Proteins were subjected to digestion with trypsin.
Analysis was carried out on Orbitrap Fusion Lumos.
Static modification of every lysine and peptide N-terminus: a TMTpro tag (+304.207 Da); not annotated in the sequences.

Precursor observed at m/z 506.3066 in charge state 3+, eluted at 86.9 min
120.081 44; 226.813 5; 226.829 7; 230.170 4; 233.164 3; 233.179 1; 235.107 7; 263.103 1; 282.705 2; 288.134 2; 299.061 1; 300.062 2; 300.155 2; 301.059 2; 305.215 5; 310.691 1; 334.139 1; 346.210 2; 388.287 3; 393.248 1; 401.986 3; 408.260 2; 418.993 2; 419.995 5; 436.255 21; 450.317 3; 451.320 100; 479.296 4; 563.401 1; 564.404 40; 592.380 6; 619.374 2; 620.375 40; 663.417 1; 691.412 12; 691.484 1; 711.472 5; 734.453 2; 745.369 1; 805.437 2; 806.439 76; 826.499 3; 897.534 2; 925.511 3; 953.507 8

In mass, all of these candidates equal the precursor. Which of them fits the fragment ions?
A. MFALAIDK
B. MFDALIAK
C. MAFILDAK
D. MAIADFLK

It is D, MAIADFLK.

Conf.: 99%
Peak assignments: imm F (120.081), internal-DF-CO (235.107), internal-DF (263.103), y2++ (282.705), internal-IAD (300.155), intact tag (305.215), internal-ADF (334.139), a1 (408.260), b1 (436.255), y1 (451.320), a2 (479.296), y2 (564.404), a3 (592.380), b3 (620.375), a4 (663.417), b4 (691.412), y3 (711.472), b5 (806.439), y4 (826.499), y5 (897.534), a6 (925.511), b6 (953.507)